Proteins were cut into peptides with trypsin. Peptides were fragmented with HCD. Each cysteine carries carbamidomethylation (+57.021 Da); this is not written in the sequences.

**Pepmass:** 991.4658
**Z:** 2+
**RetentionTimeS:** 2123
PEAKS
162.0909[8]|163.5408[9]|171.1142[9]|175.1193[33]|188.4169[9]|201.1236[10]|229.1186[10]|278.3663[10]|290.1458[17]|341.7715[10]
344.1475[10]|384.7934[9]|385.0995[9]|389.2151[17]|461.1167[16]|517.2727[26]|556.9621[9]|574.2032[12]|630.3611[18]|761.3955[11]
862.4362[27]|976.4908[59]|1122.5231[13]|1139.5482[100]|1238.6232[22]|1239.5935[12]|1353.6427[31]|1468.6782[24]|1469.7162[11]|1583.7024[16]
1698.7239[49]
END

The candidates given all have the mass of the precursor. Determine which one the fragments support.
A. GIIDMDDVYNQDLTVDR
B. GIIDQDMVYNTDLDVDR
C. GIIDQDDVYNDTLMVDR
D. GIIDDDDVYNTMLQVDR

Choice D (GIIDDDDVYNTMLQVDR). b and y ions with a match: 6 for A, 6 for B, 6 for C and 15 for D.

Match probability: 99%
Matched peaks: 171.1142 [b2] | 175.1193 [y1] | 201.1236 [int ID-CO] | 229.1186 [int ID] | 290.1458 [y2] | 344.1475 [int IDD] | 389.2151 [y3] | 461.1167 [int DDDD] | 517.2727 [y4] | 630.3611 [y5] | 761.3955 [y6] | 862.4362 [y7] | 976.4908 [y8] | 1122.5231 [y9-NH3] | 1139.5482 [y9] | 1238.6232 [y10] | 1353.6427 [y11] | 1468.6782 [y12] | 1583.7024 [y13] | 1698.7239 [y14]